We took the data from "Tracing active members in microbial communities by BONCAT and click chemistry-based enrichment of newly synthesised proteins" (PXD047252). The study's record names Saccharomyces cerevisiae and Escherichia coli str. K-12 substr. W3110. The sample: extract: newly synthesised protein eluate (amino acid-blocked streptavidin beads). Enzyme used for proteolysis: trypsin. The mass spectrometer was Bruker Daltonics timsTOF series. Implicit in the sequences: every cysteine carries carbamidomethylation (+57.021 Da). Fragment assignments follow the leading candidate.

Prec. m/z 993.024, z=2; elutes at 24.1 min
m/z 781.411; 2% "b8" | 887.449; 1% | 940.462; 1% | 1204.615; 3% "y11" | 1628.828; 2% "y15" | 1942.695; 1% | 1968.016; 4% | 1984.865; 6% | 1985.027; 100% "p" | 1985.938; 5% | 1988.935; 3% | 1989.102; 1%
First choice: VLSGPQAQPAGDKAEFIEK
Assignment confidence: about even, 60%
Observed mass: 1984.033 Da